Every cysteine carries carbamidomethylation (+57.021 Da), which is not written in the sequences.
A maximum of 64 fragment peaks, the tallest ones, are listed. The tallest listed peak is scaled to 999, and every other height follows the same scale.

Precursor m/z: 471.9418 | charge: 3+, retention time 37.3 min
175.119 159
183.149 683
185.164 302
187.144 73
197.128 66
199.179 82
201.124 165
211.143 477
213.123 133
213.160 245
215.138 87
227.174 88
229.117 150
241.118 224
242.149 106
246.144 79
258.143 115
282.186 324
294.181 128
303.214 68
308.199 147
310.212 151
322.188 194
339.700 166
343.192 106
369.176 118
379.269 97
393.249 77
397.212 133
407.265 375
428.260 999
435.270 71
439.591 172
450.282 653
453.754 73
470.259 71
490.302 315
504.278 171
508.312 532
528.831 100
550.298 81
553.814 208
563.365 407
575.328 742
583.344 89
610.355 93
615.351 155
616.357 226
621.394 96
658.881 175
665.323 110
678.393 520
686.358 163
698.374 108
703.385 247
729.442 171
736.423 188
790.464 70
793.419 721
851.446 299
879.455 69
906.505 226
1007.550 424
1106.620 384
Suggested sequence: PPIVTLDDLFRK, probability 0.99
Molecular formula: C66H108N16O18
Precursor error: +0.6 ppm
Share of listed intensity explained: 65%
Cleavages seen: 10 of 11
Order not shown by the fragments: R11-K12
Peak identities: 303.214 is y2; 450.282 is y3; 563.365 is y4; 282.186 is y4++; 678.393 is y5; 339.700 is y5++; 793.419 is y6; 397.212 is y6++; 906.505 is y7; 453.754 is y7++; 1007.550 is y8; 504.278 is y8++; 1106.620 is y9; 553.814 is y9++; 610.355 is y10++; 658.881 is y11++; 439.591 is y11+++; 308.199 is b3; 407.265 is b4; 508.312 is b5; 621.394 is b6; 736.423 is b7; 851.446 is b8; 490.302 is b5-H2O; 379.269 is a4; 183.149 is PI-CO internal; 185.164 is IV-CO internal; 187.144 is TL-CO internal; 197.128 is TL-H2O internal; 201.124 is VT internal; 211.143 is PI internal; 213.160 is IV internal; 215.138 is TL internal; 229.117 is LD internal; 310.212 is PIV internal

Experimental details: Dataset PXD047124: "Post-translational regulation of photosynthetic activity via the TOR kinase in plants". This one is from Nicotiana benthamiana. The study asks how TOR kinase regulates the chloroplast ppGpp synthase RSH3. Proteomic runs in Nicotiana benthamiana leaves test proximity labelling of proteins by TurboID-LST8 against a TurboID-YFP control (with or without co-expressed RSH3-GFP, 30 min or 2 h biotin). They also map phosphosites on immunoprecipitated RSH3 N-terminal region-GFP after TOR inhibition with AZD-8055 or a mock control. Recorded for this sample: material: leaf; treatment: vehicle (DMSO). The sample was digested using trypsin. The spectra come from Q Exactive, and fragmentation was by HCD.